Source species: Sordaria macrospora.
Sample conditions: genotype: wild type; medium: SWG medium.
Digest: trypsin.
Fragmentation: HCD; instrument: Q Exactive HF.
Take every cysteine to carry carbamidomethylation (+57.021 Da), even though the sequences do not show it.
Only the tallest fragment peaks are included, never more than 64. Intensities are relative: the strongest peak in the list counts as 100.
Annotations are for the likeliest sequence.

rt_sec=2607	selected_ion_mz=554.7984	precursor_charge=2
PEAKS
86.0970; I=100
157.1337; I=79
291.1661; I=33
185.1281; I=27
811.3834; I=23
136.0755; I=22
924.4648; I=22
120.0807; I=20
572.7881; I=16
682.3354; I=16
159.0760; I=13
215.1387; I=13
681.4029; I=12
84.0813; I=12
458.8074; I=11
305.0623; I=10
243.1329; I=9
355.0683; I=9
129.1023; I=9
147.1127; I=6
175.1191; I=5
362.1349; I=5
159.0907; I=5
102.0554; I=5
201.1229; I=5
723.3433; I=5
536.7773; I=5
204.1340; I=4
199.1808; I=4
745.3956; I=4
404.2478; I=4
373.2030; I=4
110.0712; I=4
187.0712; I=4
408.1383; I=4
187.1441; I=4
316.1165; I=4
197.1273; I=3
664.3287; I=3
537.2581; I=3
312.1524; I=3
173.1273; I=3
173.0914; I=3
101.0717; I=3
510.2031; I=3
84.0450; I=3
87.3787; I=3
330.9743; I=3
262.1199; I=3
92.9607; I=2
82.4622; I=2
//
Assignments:
  147.1127 y1 +K
  204.1340 y2 +G
  291.1661 y3 +S
  404.2478 y4 +L
  682.3354 y6 +S[+27.9949]Y
  811.3834 y7 +E
  924.4648 y8 +I
  185.1281 b2 +AI
  129.1023 y1-H2O
  664.3287 y6-H2O
  157.1337 a2
  173.1273 internal LS-CO
  201.1229 internal LS
  215.1387 internal IE-CO
  243.1329 internal IE
  408.1383 internal ES[+27.9949]Y
  84.0450 immonium E-H2O
  84.0813 immonium K-NH3
  86.0970 immonium L/I
  102.0554 immonium E
  136.0755 immonium Y
What it could be: {"AIIES[+27.9949]YLSGK": 0.90}
Calculated mass: 1107.5812 Da
Precursor mass error: +1.0 ppm
Bond coverage: 7 of 9
Protein match: Formate dehydrogenase (SMACR_02657, A0A8S9A2M9)
Location: 403-412
Taxon: Sordaria macrospora